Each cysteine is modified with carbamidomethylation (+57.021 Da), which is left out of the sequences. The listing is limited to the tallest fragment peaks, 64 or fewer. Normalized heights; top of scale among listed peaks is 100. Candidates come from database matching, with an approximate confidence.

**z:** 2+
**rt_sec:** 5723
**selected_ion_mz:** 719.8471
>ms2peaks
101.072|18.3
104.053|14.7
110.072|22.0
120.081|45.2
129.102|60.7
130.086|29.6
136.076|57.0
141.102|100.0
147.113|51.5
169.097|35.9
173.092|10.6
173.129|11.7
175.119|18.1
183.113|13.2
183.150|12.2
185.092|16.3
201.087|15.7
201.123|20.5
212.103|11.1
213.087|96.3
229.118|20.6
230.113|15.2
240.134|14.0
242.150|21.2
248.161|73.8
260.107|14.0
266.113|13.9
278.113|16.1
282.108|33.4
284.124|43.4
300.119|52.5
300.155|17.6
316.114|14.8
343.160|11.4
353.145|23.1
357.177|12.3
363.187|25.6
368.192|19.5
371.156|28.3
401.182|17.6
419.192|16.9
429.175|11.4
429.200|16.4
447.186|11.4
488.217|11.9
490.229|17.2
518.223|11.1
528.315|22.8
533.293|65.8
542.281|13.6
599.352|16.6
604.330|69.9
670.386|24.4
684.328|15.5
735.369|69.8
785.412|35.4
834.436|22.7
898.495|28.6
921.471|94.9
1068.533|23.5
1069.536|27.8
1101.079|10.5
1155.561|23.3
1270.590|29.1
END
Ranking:
- APDSFSVMAGLDTK (confidence 0.99)
Mods: none
Elemental formula: C62H99N15O22S
Precursor mass error: -0.9 ppm
Matched intensity: 73%
Cleavages seen: 12 of 13
Observed mass: 1437.680 Da
Annotation:
104.053  imm. M
120.081  imm. F
129.102  y1-H2O
130.086  y1-NH3
141.102  a2
147.113  y1
169.097  b2
185.092  internal PD-CO
201.123  internal LD-CO
213.087  internal PD
229.118  internal LD
242.150  internal AGL
248.161  y2
260.107  internal MAG
266.113  b3-H2O
282.108  internal PDS-H2O
284.124  b3
300.119  internal PDS
343.160  a4
353.145  b4-H2O
357.177  internal AGLD
363.187  y3
368.192  y7++
371.156  b4
447.186  internal PDSF
490.229  a5
518.223  b5
533.293  y5
604.330  y6
684.328  y13++
735.369  y7
834.436  y8
921.471  y9
1068.533  y10
1069.536  y10 iso1
1155.561  y11
1270.590  y12

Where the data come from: Derived from Dicentrarchus labrax. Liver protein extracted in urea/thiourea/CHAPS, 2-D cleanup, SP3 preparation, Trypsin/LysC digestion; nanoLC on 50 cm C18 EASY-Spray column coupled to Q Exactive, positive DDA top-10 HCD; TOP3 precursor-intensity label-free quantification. Experimental condition: material: liver; time: 85 days of feeding. The peptides result from digestion with trypsin. Measured on Q Exactive.